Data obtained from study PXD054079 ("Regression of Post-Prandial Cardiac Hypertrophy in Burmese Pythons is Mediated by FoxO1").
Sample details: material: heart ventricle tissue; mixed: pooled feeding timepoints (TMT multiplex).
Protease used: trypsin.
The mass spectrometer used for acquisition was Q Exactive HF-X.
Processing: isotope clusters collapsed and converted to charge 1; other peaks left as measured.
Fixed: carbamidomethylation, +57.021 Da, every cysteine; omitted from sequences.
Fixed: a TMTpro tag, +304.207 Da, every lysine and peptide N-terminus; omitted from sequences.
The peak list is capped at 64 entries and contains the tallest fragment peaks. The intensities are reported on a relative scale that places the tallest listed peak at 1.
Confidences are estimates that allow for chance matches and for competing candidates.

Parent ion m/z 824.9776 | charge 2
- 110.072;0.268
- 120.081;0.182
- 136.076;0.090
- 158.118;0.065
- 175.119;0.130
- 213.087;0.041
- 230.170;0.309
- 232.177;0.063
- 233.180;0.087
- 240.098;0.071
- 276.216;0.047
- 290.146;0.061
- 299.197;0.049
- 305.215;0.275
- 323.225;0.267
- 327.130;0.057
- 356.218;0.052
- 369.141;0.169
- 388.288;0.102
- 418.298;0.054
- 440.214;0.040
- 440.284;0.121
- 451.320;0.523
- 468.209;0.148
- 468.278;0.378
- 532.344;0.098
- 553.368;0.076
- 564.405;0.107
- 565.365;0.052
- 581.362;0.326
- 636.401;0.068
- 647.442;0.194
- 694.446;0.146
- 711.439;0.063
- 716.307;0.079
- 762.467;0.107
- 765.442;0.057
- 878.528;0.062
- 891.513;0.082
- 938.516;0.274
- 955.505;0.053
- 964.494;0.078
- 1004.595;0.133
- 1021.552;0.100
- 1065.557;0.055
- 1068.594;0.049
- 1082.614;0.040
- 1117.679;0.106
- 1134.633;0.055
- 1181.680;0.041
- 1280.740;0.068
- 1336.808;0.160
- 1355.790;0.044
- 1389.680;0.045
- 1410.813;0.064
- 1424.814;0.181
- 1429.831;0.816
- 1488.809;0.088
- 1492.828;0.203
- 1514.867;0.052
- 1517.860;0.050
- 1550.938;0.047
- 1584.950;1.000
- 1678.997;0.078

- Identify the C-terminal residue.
  It is lysine (K).

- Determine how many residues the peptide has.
  The peptide has 8 residues.

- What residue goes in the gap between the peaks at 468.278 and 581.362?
  Observed 113.084, residue mass 113.084, matched to leucine or isoleucine (L/I).

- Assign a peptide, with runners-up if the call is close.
  YILEDM(ox)LK
Estimated confidence: firm

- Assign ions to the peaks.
  - 451.320: y1
- 564.405: y2
- 711.439: y3
- 955.505: y5
- 1068.594: y6
- 1181.680: y7
- 468.278: b1
- 581.362: b2
- 694.446: b3
- 938.516: b5
- 647.442: y3-CH4SO
- 762.467: y4-CH4SO
- 891.513: y5-CH4SO
- 1004.595: y6-CH4SO
- 1117.679: y7-CH4SO
- 1021.552: b6-CH4SO
- 1134.633: b7-CH4SO
- 440.284: a1
- 553.368: a2
- 356.218: internal-ILE
- 136.076: imm Y
- 305.215: tag ion

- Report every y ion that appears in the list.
  y1, y2, y3, y5, y6 and y7.